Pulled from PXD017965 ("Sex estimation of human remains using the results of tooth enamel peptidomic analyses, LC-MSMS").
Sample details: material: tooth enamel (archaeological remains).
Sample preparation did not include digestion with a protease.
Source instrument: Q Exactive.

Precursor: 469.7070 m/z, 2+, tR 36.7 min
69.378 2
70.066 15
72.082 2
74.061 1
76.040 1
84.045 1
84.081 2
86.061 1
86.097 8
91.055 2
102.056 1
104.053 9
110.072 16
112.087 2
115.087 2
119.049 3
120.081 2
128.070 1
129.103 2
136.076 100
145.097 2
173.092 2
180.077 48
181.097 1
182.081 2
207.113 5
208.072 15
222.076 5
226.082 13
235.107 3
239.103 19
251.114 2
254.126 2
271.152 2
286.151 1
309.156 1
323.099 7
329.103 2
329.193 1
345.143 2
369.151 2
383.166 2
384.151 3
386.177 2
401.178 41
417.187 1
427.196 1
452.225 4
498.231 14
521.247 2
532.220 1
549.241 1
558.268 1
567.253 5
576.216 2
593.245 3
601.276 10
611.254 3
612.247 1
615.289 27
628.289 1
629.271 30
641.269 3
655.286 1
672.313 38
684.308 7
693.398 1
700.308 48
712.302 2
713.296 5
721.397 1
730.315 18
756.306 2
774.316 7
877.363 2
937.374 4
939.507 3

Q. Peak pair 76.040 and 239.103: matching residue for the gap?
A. Observed difference: 163.063. Matching residue: tyrosine (Y). Residue mass: 163.063.

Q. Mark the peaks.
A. y1 +G 76.04 | y2 +Y 239.10 | b2 +RE 286.15 | b3 +D 401.18 | b4 +P 498.23 | b5 +M 629.27 | b6 +A 700.31 | b3-H2O 383.17 | b3-NH3 384.15 | b5-NH3 612.25 | a5 601.28 | a6 672.31 | int(AY-CO) 207.11 | int(AY) 235.11 | imm P 70.07 | imm E-H2O 84.05 | imm E 102.06 | imm M 104.05 | imm R-NH3 112.09 | imm Y 136.08

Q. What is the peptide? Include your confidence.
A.
  REDPMAYG	99%

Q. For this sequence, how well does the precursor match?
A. From the calculated m/z, 469.7055, an error of +3.3 ppm follows.

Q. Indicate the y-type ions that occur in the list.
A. y1 and y2.

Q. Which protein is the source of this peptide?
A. Ameloblastin (AMBN, Q9NP70), residues 269 to 276.

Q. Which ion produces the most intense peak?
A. m/z 136.076 is imm Y: the immonium ion of tyrosine.